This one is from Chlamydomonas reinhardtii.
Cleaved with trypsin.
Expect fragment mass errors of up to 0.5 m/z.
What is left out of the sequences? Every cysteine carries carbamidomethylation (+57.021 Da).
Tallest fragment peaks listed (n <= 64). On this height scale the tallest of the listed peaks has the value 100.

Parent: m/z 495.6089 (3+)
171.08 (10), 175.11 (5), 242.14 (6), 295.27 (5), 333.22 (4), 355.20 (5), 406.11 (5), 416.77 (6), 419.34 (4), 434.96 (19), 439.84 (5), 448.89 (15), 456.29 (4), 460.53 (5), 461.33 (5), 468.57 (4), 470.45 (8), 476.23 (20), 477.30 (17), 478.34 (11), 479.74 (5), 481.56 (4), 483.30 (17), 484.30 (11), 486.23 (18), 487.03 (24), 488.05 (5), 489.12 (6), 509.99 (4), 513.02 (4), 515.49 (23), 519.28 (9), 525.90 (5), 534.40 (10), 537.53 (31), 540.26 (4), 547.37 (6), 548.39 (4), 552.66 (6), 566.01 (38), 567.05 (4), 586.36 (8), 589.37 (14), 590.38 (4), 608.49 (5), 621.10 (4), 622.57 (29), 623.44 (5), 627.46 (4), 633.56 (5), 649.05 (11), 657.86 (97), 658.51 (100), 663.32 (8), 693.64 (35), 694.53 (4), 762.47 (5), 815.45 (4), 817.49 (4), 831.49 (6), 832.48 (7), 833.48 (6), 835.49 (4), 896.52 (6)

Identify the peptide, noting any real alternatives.
VAALTGHFVIGASGGK, probability 99%

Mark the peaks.
419.34  y5
476.23  y6
589.37  y7
835.49  y9
487.03  y10^2+
515.49  y11^2+
566.01  y12^2+
622.57  y13^2+
657.86  y14^2+
693.64  y15^2+
171.08  b2
242.14  b3
355.20  b4
456.29  b5
896.52  b9
448.89  b9^2+
649.05  y14-H2O^2+
590.38  y7 13C

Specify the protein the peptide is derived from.
Regulator of chromosome condensation (CHLRE_17g742200v5, A8JEA7), residues 108 to 123.